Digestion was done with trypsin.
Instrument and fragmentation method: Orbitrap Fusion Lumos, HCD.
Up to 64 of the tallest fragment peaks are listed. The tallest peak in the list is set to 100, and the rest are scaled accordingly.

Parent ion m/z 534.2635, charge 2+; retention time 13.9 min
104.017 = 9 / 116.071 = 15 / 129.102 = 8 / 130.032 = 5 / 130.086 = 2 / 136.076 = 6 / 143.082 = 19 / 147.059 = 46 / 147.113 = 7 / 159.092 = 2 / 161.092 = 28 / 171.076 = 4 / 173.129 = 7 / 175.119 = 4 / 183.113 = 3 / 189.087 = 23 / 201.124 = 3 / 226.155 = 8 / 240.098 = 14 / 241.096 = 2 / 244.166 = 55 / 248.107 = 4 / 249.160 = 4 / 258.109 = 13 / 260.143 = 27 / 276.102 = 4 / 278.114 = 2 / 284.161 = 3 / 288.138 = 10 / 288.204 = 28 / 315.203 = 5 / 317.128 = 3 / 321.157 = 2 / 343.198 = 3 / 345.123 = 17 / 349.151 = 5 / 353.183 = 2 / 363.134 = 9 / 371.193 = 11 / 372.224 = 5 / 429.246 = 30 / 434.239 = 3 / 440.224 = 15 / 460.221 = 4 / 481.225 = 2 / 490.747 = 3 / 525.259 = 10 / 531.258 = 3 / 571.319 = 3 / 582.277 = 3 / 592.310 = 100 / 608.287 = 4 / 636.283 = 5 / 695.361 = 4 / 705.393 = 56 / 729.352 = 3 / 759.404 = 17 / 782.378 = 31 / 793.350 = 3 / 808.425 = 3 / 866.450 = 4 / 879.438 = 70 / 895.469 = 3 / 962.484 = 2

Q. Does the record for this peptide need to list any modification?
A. Yes. Modification list: propionamide on C3.

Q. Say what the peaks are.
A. 147.113 y1; 244.166 y2; 315.203 y3; 372.224 y4; 429.246 y5; 592.310 y6; 705.393 y7; 879.438 y8; 440.224 y8(2+); 490.747 y9(2+); 189.087 b2; 363.134 b3; 129.102 y1-H2O; 130.086 y1-NH3; 226.155 y2-H2O; 962.484 y9-H2O; 171.076 b2-H2O; 345.123 b3-H2O; 161.092 a2; 525.259 precursor-H2O(2+); 248.107 internal TC[Propionamide]-CO; 260.143 internal C[Propionamide]I-CO; 276.102 internal TC[Propionamide]; 278.114 internal YGG; 288.138 internal C[Propionamide]I; 349.151 internal YGGA; 136.076 imm. Y

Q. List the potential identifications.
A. STC[Propionamide]IYGGAPK
P(correct): 90%
Other candidates: none close

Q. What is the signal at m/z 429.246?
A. m/z 429.246 represents y5, namely the last 5 residues (GGAPK), charge 1+.